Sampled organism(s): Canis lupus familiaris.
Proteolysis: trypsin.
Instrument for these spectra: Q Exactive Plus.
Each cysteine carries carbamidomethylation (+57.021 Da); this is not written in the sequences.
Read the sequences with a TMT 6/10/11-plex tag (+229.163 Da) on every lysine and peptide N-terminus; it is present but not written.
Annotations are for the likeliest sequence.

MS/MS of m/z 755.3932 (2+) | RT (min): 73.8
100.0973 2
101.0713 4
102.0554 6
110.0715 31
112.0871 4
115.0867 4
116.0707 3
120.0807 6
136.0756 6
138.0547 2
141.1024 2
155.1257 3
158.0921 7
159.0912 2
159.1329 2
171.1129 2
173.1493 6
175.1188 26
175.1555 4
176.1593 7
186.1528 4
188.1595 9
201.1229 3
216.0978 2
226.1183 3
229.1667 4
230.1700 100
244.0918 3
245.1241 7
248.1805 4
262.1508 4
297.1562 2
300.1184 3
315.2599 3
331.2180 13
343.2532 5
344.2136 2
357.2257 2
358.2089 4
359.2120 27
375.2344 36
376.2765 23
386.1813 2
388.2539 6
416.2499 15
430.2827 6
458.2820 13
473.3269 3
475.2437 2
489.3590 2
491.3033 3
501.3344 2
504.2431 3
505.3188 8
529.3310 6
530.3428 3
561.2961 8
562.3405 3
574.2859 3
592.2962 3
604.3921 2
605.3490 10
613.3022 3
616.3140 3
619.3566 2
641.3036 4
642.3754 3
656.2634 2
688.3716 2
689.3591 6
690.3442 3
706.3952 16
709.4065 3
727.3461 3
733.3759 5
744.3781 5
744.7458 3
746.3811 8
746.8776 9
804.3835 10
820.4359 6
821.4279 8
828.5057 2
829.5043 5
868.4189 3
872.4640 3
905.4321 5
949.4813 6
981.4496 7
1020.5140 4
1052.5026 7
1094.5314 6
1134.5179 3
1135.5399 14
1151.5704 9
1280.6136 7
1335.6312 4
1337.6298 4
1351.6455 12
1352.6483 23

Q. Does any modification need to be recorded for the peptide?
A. No reportable modification.

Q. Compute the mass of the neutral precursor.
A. In daltons, 1508.772, from (m/z − 1.00728) × 2.

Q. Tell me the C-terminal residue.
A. R (arginine).

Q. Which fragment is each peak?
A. 230.1700 [whole tag], 375.2344 [y3+], 359.2120 [b1+], 175.1188 [y1+], 706.3952 [b4+], 1135.5399 [b8+], 458.2820 [b2+], 331.2180 [a1+], 804.3835 [y7+], 605.3490 [b3+], 1151.5704 [y10+], 746.8776 [p-NH3++], 746.3811 [p-H2O++], 561.2961 [y5+], 158.0921 [y1-NH3+], 245.1241 [y2-NH3+], 1052.5026 [y9+], 120.0807 [Imm-F], 820.4359 [b5+], 949.4813 [b6+], 430.2827 [a2+], 102.0554 [Imm-E], 905.4321 [y8+], 262.1508 [y2+], 358.2089 [y3-NH3+], 112.0871 [Imm-R-NH3], 1020.5140 [b7+], 690.3442 [y6+], 357.2257 [y3-H2O+]

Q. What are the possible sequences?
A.
1) EVFTNEADLSR (prob. 99%)

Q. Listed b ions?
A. b1, b2, b3, b4, b5, b6, b7 and b8.

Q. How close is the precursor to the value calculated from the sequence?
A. Theoretical m/z = 755.3910, thus error = +3.0 ppm.

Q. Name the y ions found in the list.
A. y1, y2, y3, y5, y6, y7, y8, y9 and y10.